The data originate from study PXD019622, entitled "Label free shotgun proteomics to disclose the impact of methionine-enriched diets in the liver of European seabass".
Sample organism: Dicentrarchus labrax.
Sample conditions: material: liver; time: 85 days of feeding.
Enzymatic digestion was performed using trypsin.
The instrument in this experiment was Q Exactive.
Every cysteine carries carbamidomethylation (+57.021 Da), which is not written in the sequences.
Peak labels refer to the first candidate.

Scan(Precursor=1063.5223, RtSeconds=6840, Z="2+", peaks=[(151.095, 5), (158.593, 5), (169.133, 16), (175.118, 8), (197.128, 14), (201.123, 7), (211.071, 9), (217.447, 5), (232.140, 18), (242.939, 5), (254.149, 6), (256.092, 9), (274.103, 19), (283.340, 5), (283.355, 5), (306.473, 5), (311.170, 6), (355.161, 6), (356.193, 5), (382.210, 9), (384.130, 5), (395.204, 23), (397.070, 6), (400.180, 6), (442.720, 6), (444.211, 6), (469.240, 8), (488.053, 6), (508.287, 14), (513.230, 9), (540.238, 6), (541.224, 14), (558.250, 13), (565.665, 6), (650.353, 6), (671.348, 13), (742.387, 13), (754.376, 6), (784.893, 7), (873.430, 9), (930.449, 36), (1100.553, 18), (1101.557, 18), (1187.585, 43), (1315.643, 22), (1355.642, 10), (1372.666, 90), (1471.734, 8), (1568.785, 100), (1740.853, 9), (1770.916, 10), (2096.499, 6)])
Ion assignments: 169.133 is int. PV-CO, 175.118 is y1, 197.128 is int. PV, 232.140 is y2, 254.149 is int. PVG, 256.092 is b3-H2O, 274.103 is b3, 311.170 is int. NPV, 382.210 is int. LGNP, 395.204 is y3, 400.180 is int. DLGN, 444.211 is b5, 469.240 is int. PVGQS, 508.287 is y4, 540.238 is b6-H2O, 541.224 is b6-NH3, 558.250 is b6, 671.348 is y5, 742.387 is y6, 754.376 is b8, 784.893 is y15++, 873.430 is y7, 930.449 is y8, 1100.553 is y10, 1101.557 is y10 13C, 1187.585 is y11, 1315.643 is y12, 1355.642 is y13-NH3, 1372.666 is y13, 1471.734 is y14, 1568.785 is y15
ID: ASDLGNPVGQSGLGMAYLYGR
How sure: 99%
PTMs: none
Mass error: +1.8 ppm
Bonds covered: 16 of 20
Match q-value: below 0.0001
From protein: Protein sel-1 homolog 1 (sel1l, A0A8P4G4M3)
Organism: Dicentrarchus labrax
Neutral mass: 2125.030 Da